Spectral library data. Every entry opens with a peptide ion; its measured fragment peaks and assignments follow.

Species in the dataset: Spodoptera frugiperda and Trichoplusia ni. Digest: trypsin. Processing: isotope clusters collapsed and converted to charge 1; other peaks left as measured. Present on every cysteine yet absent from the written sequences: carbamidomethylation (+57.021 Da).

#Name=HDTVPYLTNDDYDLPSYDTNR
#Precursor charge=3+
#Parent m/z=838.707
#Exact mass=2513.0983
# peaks
110.07; 14 = imm H / 120.08; 6 / 129.07; 4 / 129.10; 9 / 130.09; 6 / 136.08; 26 = imm Y / 141.10; 4 / 147.11; 12 /
157.10; 4 / 167.08; 4 / 169.10; 11 / 175.12; 10 = y1+ / 182.08; 3 / 185.09; 5 / 187.14; 3 / 195.08; 5 /
200.10; 4 / 201.09; 8 / 201.12; 4 / 212.10; 7 / 213.09; 8 / 216.10; 6 / 230.08; 3 / 230.11; 12 /
233.13; 5 / 240.10; 12 / 240.13; 7 / 241.08; 21 / 244.17; 4 / 253.09; 13 = b2+ / 258.11; 19 / 260.20; 10 /
261.12; 8 / 266.15; 4 / 279.10; 6 / 329.14; 3 / 336.13; 4 = b3-H2O+ / 337.19; 3 / 345.10; 3 = int. NDD / 352.11; 4 /
354.14; 9 = b3+ / 369.14; 9 / 370.12; 20 / 374.21; 3 = int. PYL / 387.15; 12 / 390.21; 16 = y3+ / 391.24; 7 / 421.21; 11 /
425.21; 5 = a4+ / 434.24; 7 / 435.20; 12 = b4-H2O+ / 440.18; 6 / 441.16; 10 / 446.15; 4 = int. TNDD / 453.21; 23 = b4+ / 462.27; 10 /
498.18; 13 / 505.24; 7 = y4+ / 538.30; 3 / 550.26; 3 = b5+ / 567.20; 3 / 573.31; 3 / 579.28; 3 / 589.30; 3 = int. PYLTN /
590.33; 5 / 650.24; 3 / 661.37; 14 / 668.31; 10 = y5+ / 695.31; 3 = b6-H2O+ / 713.33; 12 = b6+ / 755.33; 18 = y6+ / 790.41; 13 /
798.38; 4 / 808.39; 4 = b7-H2O+ / 819.34; 3 / 826.41; 9 = b7+ / 834.37; 3 = y7-H2O+ / 835.36; 4 = y7-NH3+ / 852.38; 100 = y7+ / 854.43; 15 /
861.45; 28 / 909.44; 3 = b8-H2O+ / 965.47; 16 = y8+ / 974.53; 13 / 998.44; 6 / 1069.48; 5 / 1075.58; 13 / 1080.50; 13 = y9+ /
1097.44; 8 / 1126.58; 3 / 1162.62; 8 / 1219.64; 20 / 1243.55; 4 = y10+ / 1268.58; 9 / 1271.55; 4 = b11+ / 1290.68; 9 /
1399.62; 3 / 1419.72; 9 / 1549.65; 6 = b13+ / 1658.80; 23
END
Confidence: 0.99

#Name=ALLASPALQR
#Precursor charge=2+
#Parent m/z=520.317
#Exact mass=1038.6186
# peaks
110.07; 7 / 112.09; 1 = imm R-NH3 / 115.09; 1 / 116.07; 1 / 120.08; 13 / 129.10; 5 / 130.09; 2 / 133.04; 1 /
136.08; 5 / 139.09; 1 / 141.10; 3 = int. PA-CO / 147.11; 3 / 156.08; 4 / 157.10; 4 = int. SP-CO / 157.13; 100 = a2+ / 158.09; 3 = y1-NH3+ /
159.08; 4 = int. AS / 166.06; 1 / 167.08; 2 = int. SP-H2O / 169.10; 6 = int. PA / 169.13; 4 / 175.12; 25 = y1+ / 183.15; 2 / 185.09; 4 = int. SP /
185.13; 95 = b2+ / 197.13; 1 / 199.14; 1 / 199.18; 6 = int. LL-CO / 201.12; 1 / 209.16; 1 / 211.14; 3 / 212.10; 4 /
225.20; 1 / 226.12; 2 / 227.14; 3 / 227.17; 5 = int. LL / 229.12; 1 / 230.11; 2 / 233.13; 6 / 235.12; 8 /
238.12; 4 = int. ASP-H2O / 242.15; 3 = int. LQ / 253.13; 11 / 253.19; 9 / 254.15; 5 = int. LAS-H2O / 256.13; 5 = int. ASP / 272.16; 8 = int. LAS / 282.18; 4 = int. PAL /
286.15; 7 = y2-NH3+ / 298.21; 26 = b3+ / 303.18; 5 = y2+ / 307.14; 2 / 315.20; 2 / 325.19; 4 / 340.22; 3 / 343.20; 3 /
367.23; 2 / 369.21; 1 = int. LASP / 369.25; 3 = b4+ / 382.21; 1 / 385.24; 1 = int. LLAS / 399.23; 4 = y3-NH3+ / 410.24; 3 = int. PALQ / 411.25; 3 /
416.26; 8 = y3+ / 422.24; 2 / 440.25; 3 / 470.28; 1 = y4-NH3+ / 487.30; 10 = y4+ / 497.28; 2 / 524.32; 2 / 537.77; 2 /
541.35; 2 / 542.76; 2 / 550.30; 2 / 567.32; 11 = y5-NH3+ / 582.34; 2 / 584.35; 93 = y5+ / 641.37; 4 / 653.38; 9 = y6-H2O+ /
654.36; 5 = y6-NH3+ / 671.38; 77 = y6+ / 712.41; 1 / 724.41; 11 = y7-H2O+ / 742.42; 95 = y7+ / 831.45; 1 / 837.49; 5 = y8-H2O+ / 855.50; 55 = y8+ /
937.47; 2
END
Confidence: 0.99

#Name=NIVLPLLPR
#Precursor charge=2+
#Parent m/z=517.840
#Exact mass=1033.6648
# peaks
115.09; 1 / 120.08; 3 / 129.10; 1 / 136.08; 1 / 141.10; 7 / 147.11; 1 / 155.12; 12 / 175.12; 4 = y1+ /
183.11; 13 / 183.15; 5 = int. LP-CO / 185.16; 4 = int. IV-CO / 200.14; 100 = a2+ / 211.11; 1 = b2-NH3+ / 211.14; 10 = int. LP / 212.14; 3 / 213.16; 4 = int. IV /
228.13; 47 = b2+ / 255.15; 16 = y2-NH3+ / 268.17; 2 / 272.17; 11 = y2+ / 282.18; 1 / 309.19; 2 = b3-H2O+ / 310.18; 2 = b3-NH3+ / 310.21; 2 = int. VLP /
324.23; 9 = int. LPL / 327.20; 25 = b3+ / 368.23; 4 = y3-NH3+ / 385.26; 4 = y3+ / 423.30; 4 = int. IVLP / 437.31; 2 = int. LPLL / 498.34; 4 = y4+ / 536.38; 1 /
578.37; 3 = y5-NH3+ / 595.39; 84 = y5+ / 690.46; 1 / 691.45; 1 = y6-NH3+ / 708.48; 37 = y6+ / 807.54; 74 = y7+ / 930.61; 7
END
Confidence: 0.99

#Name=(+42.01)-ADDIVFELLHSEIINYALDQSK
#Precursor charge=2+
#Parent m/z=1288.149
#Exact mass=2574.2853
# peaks
110.07; 10 = imm H / 114.06; 5 = b1+ / 119.80; 1 / 120.08; 2 = imm F / 125.32; 1 / 125.52; 1 / 129.10; 6 = y1-H2O+ / 129.78; 1 /
130.09; 1 = y1-NH3+ / 136.08; 6 = imm Y / 147.11; 6 = y1+ / 216.13; 3 = y2-H2O+ / 228.13; 2 = int. IN / 229.08; 9 = b2+ / 231.06; 11 = int. DD / 234.15; 16 = y2+ /
244.09; 3 = int. DQ / 247.14; 2 = int. VF / 250.12; 1 / 251.15; 2 = int. LH / 252.23; 1 / 277.12; 8 = int. FE / 316.11; 5 = a3+ / 344.11; 55 = b3+ /
344.15; 2 / 344.19; 13 = y3-H2O+ / 345.18; 21 = y3-NH3+ / 349.15; 3 = int. NYA / 354.14; 2 = int. HSE / 357.18; 2 = int. LDQ / 362.20; 16 = y3+ / 376.19; 7 = int. VFE /
390.20; 4 / 411.19; 3 / 426.22; 2 / 429.20; 36 = a4+ / 457.19; 100 = b4+ / 460.21; 2 = y4-NH3+ / 462.23; 2 = int. INYA / 465.24; 2 /
467.22; 2 = int. LHSE / 477.23; 24 = y4+ / 483.25; 2 / 489.27; 2 = int. IVFE / 556.26; 79 = b5+ / 573.28; 1 / 580.31; 7 / 590.31; 16 = y5+ /
661.35; 16 = y6+ / 694.35; 3 / 703.33; 26 = b6+ / 807.41; 2 = y14-NH3++ / 824.42; 7 = y7+ / 832.37; 22 = b7+ / 857.42; 2 / 928.46; 2 /
938.46; 14 = y8+ / 945.46; 6 = b8+ / 1051.54; 12 = y9+ / 1164.62; 3 = y10+ / 1195.62; 5 / 1196.60; 2 / 1197.65; 2 / 1265.65; 2 /
1282.62; 2 / 1293.66; 3 = y11+ / 1380.70; 21 = y12+ / 1393.68; 6 / 1411.67; 15 = b12+ / 1500.75; 2 / 1517.77; 22 = y13+ / 1524.75; 6 = b13+ /
1630.85; 3 = y14+ / 1637.86; 3 = b14+ / 1638.84; 3 / 1743.94; 2 = y15+ / 1752.90; 2 / 1986.97; 2
END
Confidence: 0.99

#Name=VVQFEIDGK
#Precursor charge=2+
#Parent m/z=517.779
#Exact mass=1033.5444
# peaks
110.07; 20 / 120.08; 53 = imm F / 128.08; 6 / 129.07; 17 / 129.10; 59 = y1-H2O+ / 130.09; 40 = y1-NH3+ / 136.08; 45 / 140.07; 25 /
147.11; 61 = y1+ / 158.09; 6 / 159.08; 6 / 168.07; 15 / 169.13; 12 / 170.09; 6 / 171.08; 8 / 171.15; 100 = a2+ /
173.13; 43 / 175.12; 42 / 185.09; 18 / 185.13; 5 / 185.17; 21 / 186.12; 9 = y2-H2O+ / 188.10; 5 / 197.13; 11 /
198.09; 6 / 199.07; 6 / 199.14; 23 = b2+ / 199.18; 31 / 200.14; 8 / 201.12; 18 / 203.10; 80 / 204.13; 46 = y2+ /
212.10; 6 / 213.09; 6 / 213.16; 7 / 215.14; 14 / 216.10; 9 / 218.15; 8 / 219.15; 13 / 226.12; 6 /
227.18; 9 / 228.13; 14 / 229.12; 7 / 231.10; 33 / 231.11; 7 / 239.11; 13 / 240.10; 12 / 243.13; 13 /
246.18; 10 / 248.14; 5 / 249.12; 5 / 249.16; 5 / 260.20; 15 / 275.17; 18 / 277.12; 15 / 288.20; 15 /
290.15; 25 / 300.12; 10 / 317.22; 17 / 319.16; 33 = y3+ / 355.20; 15 / 357.21; 9 / 359.19; 13 / 373.21; 6 /
387.16; 7 = int. QFE-H2O / 388.15; 10 / 388.25; 22 / 405.18; 11 = int. QFE / 409.71; 7 = y7-H2O++ / 430.30; 8 / 432.25; 20 = y4+ / 443.24; 6 /
468.28; 8 / 500.26; 21 / 501.34; 7 / 503.28; 16 / 539.32; 9 / 543.28; 6 = y5-H2O+ / 557.33; 5 / 561.29; 13 = y5+ /
569.38; 5 / 602.39; 16 / 615.27; 11 / 616.37; 8 / 623.34; 8 / 630.28; 11 / 673.33; 8 / 691.36; 9 /
708.36; 26 = y6+ / 715.47; 5 / 779.43; 9 / 786.41; 12 / 800.39; 12 / 802.51; 24 / 806.44; 12 / 818.41; 7 = y7-H2O+ /
819.38; 14 / 820.40; 21 / 836.41; 10 = y7+ / 931.49; 9
END
Confidence: 0.99

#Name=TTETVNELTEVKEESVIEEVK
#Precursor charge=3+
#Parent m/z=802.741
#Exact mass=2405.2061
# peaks
110.07; 15 / 112.08; 14 / 120.08; 33 / 129.10; 55 = y1-H2O+ / 130.09; 100 = y1-NH3+ / 136.08; 17 / 140.07; 9 / 141.07; 10 /
147.11; 39 = y1+ / 157.10; 42 / 157.13; 5 / 159.08; 12 / 159.09; 5 / 173.13; 16 = int. TV-CO / 174.07; 5 / 175.11; 78 = a2+ /
175.12; 16 / 183.11; 6 = int. TV-H2O / 183.15; 6 / 185.09; 76 = b2-H2O+ / 185.13; 9 / 187.14; 7 = int. LT-CO / 197.13; 7 = int. LT-H2O / 200.14; 6 /
201.12; 17 = int. TV / 203.10; 73 = b2+ / 207.11; 7 / 213.09; 24 = int. TE-H2O / 214.12; 8 = int. VN / 215.14; 13 = int. LT / 216.10; 8 = int. NE-CO / 226.08; 7 = int. NE-H2O /
228.13; 6 / 228.17; 7 = y2-H2O+ / 231.10; 28 = int. TE / 241.08; 11 = int. EE-H2O / 243.13; 11 = int. EL / 244.09; 26 = int. NE / 246.18; 33 = y2+ / 259.09; 14 = int. EE /
263.07; 12 / 270.11; 7 / 312.15; 12 / 314.13; 36 = b3-H2O+ / 314.17; 13 / 332.14; 11 = b3+ / 343.16; 11 = int. VNE / 357.18; 12 = int. NEL /
357.21; 14 = y3-H2O+ / 362.17; 5 / 371.16; 5 / 372.18; 10 = int. IEE / 375.23; 10 = y3+ / 376.15; 5 / 413.20; 5 / 415.18; 18 = b4-H2O+ /
427.18; 6 / 433.19; 8 = b4+ / 444.25; 17 / 458.21; 7 / 475.24; 5 / 486.26; 8 = y4-H2O+ / 504.27; 20 = y4+ / 509.20; 5 /
514.25; 6 = b5-H2O+ / 540.27; 6 / 555.24; 10 / 558.28; 7 / 562.28; 6 / 573.29; 5 / 617.35; 18 = y5+ / 669.32; 5 /
686.35; 6 / 691.32; 8 / 758.36; 25 / 769.37; 6 / 785.38; 5 / 790.39; 8 / 903.47; 10 / 910.45; 7 /
932.49; 16 = y8+ / 944.46; 7 / 1012.41; 8 / 1043.52; 15 = y9-H2O+ / 1061.54; 39 = y9+ / 1108.52; 7 / 1189.63; 52 = y10+ / 1193.57; 5 /
1288.70; 23 = y11+ / 1399.74; 5 = y12-H2O+ / 1417.74; 8 = y12+ / 1518.79; 41 = y13+ / 1631.88; 12 = y14+ / 1856.94; 6 = y16-H2O+ / 1874.96; 31 = y16+ / 1876.94; 9 /
1974.02; 17 = y17+ / 2075.07; 22 = y18+ / 2186.10; 10 = y19-H2O+ / 2204.12; 15 = y19+
END
Confidence: 0.99